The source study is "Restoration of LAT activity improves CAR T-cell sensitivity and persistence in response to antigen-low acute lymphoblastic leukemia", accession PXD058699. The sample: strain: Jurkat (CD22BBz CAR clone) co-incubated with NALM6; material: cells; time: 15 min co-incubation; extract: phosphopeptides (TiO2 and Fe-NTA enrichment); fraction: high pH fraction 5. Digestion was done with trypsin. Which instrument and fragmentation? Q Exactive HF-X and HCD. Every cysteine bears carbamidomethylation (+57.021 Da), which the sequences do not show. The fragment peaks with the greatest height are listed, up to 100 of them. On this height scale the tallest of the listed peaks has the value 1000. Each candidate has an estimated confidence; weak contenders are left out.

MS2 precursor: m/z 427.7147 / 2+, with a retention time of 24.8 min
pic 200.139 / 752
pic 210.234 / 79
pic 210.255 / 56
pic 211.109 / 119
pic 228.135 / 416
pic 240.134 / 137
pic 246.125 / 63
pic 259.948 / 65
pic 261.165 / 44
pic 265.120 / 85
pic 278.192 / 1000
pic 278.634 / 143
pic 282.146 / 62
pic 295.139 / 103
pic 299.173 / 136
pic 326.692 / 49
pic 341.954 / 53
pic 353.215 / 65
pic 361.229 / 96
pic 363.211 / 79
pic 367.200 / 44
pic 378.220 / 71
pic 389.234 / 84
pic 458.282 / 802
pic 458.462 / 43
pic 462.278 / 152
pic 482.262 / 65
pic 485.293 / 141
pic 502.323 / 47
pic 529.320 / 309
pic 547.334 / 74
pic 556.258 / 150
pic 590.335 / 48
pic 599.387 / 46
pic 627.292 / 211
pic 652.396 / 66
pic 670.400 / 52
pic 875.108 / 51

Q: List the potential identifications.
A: NLAPT(+79.97)PR(+6.02) - 0.99

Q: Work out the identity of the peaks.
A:
278.192,y2
556.258,y4
278.634,y4 2+
627.292,y5
228.135,b2
299.173,b3
261.165,y2-NH3
361.229,y3-H3PO4
458.282,y4-H3PO4
529.320,y5-H3PO4
211.109,b2-NH3
282.146,b3-NH3
200.139,a2

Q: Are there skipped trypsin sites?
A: Zero.

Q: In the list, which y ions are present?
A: y2, y4 and y5.

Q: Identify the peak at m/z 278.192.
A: The identity of the m/z 278.192 peak is y2: the last 2 residues (PR), charge 1+.

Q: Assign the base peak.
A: Ion y2 is the peak at m/z 278.192: the last 2 residues (PR), charge 1+.